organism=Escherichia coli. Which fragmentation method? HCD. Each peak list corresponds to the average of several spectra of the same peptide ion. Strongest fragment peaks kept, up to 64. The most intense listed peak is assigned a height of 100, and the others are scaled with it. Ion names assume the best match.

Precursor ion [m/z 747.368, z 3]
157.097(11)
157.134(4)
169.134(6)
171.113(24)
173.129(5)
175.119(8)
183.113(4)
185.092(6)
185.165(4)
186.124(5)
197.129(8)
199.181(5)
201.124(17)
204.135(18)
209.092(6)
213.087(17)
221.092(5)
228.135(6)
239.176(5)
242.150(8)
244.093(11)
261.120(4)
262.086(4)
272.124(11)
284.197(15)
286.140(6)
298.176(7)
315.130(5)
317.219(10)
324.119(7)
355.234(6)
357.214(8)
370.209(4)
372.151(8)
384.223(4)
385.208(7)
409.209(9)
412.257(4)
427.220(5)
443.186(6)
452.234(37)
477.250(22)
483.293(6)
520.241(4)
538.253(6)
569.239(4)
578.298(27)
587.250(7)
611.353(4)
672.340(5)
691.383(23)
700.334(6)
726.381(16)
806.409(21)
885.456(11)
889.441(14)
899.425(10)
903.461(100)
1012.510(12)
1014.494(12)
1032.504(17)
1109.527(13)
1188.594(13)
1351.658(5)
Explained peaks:
m/z 204.135: y2+
m/z 317.219: y3+
m/z 477.250: y4+
m/z 578.298: y5+
m/z 691.383: y6+
m/z 806.409: y7+
m/z 903.461: y8+
m/z 452.234: y8++
m/z 1032.504: y9+
m/z 1188.594: y11+
m/z 1351.658: y12+
m/z 171.113: b2+
m/z 284.197: b3+
m/z 355.234: b4+
m/z 412.257: b5+
m/z 483.293: b6+
m/z 611.353: b7+
m/z 726.381: b8+
m/z 889.441: b9+
m/z 1109.527: b11+
m/z 186.124: y2-H2O+
m/z 885.456: y8-H2O+
m/z 1014.494: y9-H2O+
m/z 157.097: internal-GV
m/z 185.092: internal-PD-CO
m/z 213.087: internal-PD
m/z 221.092: internal-YG
m/z 242.150: internal-LAG
m/z 244.093: internal-QD
m/z 262.086: internal-TC[Carbamidomethyl]
m/z 286.140: internal-GVE
m/z 315.130: internal-AQD
m/z 372.151: internal-GAQD
m/z 427.220: internal-PDLT
m/z 587.250: internal-PDLTC[Carbamidomethyl]
m/z 700.334: internal-PDLTC[Carbamidomethyl]L
Assignment: VALAGAQDYYGVEPDLTC[Carbamidomethyl]LGK
Estimated probability: 99%
Modified residues: carbamidomethylation on C18 | Formula: C99H154N24O33S | Share of listed intensity explained: 74% | Order taken from the database: V1-A2, G20-K21